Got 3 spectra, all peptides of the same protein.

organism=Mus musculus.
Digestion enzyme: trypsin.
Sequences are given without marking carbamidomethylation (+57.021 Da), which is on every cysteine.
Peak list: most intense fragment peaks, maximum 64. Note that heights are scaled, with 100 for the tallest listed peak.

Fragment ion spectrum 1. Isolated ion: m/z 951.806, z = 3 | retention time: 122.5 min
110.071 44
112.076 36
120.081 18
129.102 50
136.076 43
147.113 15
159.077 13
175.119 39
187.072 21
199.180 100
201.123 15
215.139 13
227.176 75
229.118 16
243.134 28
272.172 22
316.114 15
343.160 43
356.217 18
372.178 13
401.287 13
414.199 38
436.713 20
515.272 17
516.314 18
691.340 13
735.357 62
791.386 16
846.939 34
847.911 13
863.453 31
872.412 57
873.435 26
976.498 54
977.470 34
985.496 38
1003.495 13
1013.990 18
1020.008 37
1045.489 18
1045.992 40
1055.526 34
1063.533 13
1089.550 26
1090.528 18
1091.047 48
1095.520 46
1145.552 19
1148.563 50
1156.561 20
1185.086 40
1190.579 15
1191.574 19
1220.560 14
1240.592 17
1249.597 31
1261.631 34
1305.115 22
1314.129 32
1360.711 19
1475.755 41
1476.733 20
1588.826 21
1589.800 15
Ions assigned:
imm. H: 110.071
imm. Y: 136.076
int(AS): 159.077
y1: 175.119
int(EG): 187.072
a2: 199.180
int(ID-CO): 201.123
int(LE-CO): 215.139
b2: 227.176
int(ID): 229.118
int(LE): 243.134
y2: 272.172
int(EEG): 316.114
b3: 356.217
int(LEE): 372.178
y7^2: 436.713
y4: 515.272
int(PEHIDV): 691.340
y6: 735.357
y14^2: 863.453
y7: 872.412
y16^2: 976.498
y8: 985.496
y17^2: 1020.008
y18^2: 1055.526
y19^2: 1091.047
y9: 1148.563
y20^2: 1156.561
y21^2: 1185.086
y22-H2O^2: 1240.592
y22^2: 1249.597
y10: 1261.631
y23-H2O^2: 1305.115
y23^2: 1314.129
y11: 1360.711
y12: 1475.755
y13: 1588.826
Proposed sequence: ILEEGMAASPEHIDVIYLHGYGWPR (confidence 0.99)

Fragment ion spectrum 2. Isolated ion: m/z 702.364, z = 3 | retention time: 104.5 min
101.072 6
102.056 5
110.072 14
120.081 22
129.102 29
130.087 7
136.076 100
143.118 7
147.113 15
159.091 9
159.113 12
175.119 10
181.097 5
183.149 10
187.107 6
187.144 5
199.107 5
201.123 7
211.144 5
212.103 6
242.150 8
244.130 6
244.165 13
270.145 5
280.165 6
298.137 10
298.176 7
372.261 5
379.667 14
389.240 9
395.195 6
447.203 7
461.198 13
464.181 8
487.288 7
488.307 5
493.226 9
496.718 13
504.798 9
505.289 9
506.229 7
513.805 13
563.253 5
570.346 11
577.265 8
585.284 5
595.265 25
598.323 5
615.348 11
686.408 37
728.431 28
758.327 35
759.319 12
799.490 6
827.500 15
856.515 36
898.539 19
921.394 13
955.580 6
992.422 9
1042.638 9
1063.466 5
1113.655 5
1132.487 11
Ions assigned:
imm. E: 102.056
imm. H: 110.072
y1-H2O: 129.102
y1-NH3: 130.087
imm. Y: 136.076
y1: 147.113
int(SV-CO): 159.113
int(PT-H2O): 181.097
int(LP-CO): 183.149
int(SV): 187.107
int(PT): 199.107
int(TV): 201.123
int(LP): 211.144
int(GGP): 212.103
int(SVG): 244.130
int(PTV-H2O): 280.165
b6^2: 298.137
int(PTV): 298.176
b7^2: 379.667
y3: 389.240
b8^2: 461.198
y4: 488.307
b9^2: 496.718
b6: 595.265
y6: 686.408
b7: 758.327
y7: 799.490
y8: 856.515
b8: 921.394
y9: 955.580
b9: 992.422
b10: 1063.466
y11: 1113.655
b11-H2O: 1132.487
Proposed sequence: HVGGPM(ox)YYAASVGLPTVLEK (confidence 0.99)

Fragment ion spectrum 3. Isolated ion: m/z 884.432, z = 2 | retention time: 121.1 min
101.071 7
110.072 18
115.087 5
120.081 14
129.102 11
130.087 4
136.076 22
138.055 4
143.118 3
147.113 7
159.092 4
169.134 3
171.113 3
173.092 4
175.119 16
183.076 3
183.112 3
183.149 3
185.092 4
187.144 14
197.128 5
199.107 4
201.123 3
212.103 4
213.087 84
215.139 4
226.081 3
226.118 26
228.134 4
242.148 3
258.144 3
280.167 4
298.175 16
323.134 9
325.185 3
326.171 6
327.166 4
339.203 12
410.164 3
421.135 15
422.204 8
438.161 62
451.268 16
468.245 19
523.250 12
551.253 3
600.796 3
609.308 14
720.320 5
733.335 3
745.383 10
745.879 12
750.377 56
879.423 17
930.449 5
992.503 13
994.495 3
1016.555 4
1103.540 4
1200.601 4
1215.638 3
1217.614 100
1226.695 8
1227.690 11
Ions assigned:
imm. Q: 101.071
imm. Y: 136.076
y1: 175.119
int(PS): 185.092
int(NP): 212.103
int(PD): 213.087
b2: 226.081
int(PQ): 226.118
int(QL): 242.148
b3: 323.134
int(PDI): 326.171
int(IPQ): 339.203
a4: 410.164
b4-NH3: 421.135
b4: 438.161
y3: 451.268
int(PQLE): 468.245
y10-NH3^2: 600.796
y10^2: 609.308
y6: 750.377
y7: 879.423
y8: 992.503
y9-NH3: 1103.540
y10: 1217.614
Proposed sequence: (pyro)-QNPDIPQLEPSDYLR (confidence 0.99)

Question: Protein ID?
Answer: Peroxisomal bifunctional enzyme (Ehhadh, Q9DBM2).

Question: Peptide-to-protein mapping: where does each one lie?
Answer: ILEEGMAASPEHIDVIYLHGYGWPR (629-653), HVGGPMYYAASVGLPTVLEK (654-673), QNPDIPQLEPSDYLR (680-694).

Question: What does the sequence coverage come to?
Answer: Of 718 residues, they cover 60 (8%).